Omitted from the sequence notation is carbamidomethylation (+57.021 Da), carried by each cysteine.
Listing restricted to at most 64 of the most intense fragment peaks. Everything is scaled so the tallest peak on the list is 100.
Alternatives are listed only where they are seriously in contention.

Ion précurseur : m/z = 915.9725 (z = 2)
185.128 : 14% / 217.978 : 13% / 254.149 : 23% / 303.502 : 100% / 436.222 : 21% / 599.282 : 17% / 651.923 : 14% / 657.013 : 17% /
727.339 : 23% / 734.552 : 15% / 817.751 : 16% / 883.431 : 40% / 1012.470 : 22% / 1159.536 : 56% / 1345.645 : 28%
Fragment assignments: b2 = 185.128 | b3-H2O = 254.149 | y4 = 436.222 | y5 = 599.282 | y7 = 727.339 | y9 = 883.431 | y10 = 1012.470 | y11 = 1159.536 | y13 = 1345.645
Peptide: AISLTSVFEGVGAYMTGK, probability 90%
Modifications: none; Monoisotopic mass: 1829.9233 Da; Precursor mass error: +3.9 ppm; Explained intensity: 58%; Cleavages seen: 8 of 17; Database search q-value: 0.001; Observed mass: 1829.930 Da; Stretches of unproven order: A1-I2, S3-T5, S6-V7, G10-V11, G12-A13, M15-K18

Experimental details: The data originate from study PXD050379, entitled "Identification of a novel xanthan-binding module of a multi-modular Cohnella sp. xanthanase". Sample: Cohnella sp. The sample: strain: 56 VKM B-36720; genome: JAZDQE000000000; material: culture supernatant (secretome); extract: in-gel tryptic digest. The proteins were cleaved with trypsin. MS2 spectra: HCD, acquired on Q Exactive HF.